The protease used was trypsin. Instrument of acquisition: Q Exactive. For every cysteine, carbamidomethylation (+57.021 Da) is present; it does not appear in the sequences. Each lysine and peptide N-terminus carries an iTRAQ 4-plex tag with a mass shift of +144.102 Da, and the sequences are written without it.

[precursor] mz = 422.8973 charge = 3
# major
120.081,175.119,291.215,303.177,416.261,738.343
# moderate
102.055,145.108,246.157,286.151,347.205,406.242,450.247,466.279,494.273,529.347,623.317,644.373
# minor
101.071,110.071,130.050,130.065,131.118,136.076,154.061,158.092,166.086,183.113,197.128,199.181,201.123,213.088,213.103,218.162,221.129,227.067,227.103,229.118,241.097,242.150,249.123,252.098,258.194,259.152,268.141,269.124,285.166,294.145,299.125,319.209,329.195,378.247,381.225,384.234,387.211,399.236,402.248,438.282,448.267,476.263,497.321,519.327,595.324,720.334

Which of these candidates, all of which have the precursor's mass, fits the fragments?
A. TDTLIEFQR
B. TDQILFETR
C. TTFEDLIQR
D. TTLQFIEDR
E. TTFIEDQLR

C
Matched fragment ions of the b and y series: 4 for A, 2 for B, 11 for C, 3 for D and 6 for E.

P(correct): 99%
Peak annotations: 101.07: immonium Q | 102.06: immonium E | 120.08: immonium F | 145.11: intact tag | 158.09: y1-17 | 175.12: y1 | 201.12: internal DL-28 | 218.16: a1 | 221.13: internal TF-28 | 229.12: internal DL | 242.15: internal IQ | 246.16: b1 | 249.12: internal TF | 285.17: y2-18 | 286.15: y2-17 | 303.18: y2 | 319.21: a2 | 329.20: b2-18 | 347.21: b2 | 387.21: y6^2 | 399.24: y3-17 | 416.26: y3 | 466.28: a3 | 476.26: b3-18 | 494.27: b3 | 529.35: y4 | 595.32: a4 | 623.32: b4 | 644.37: y5 | 720.33: b5-18 | 738.34: b5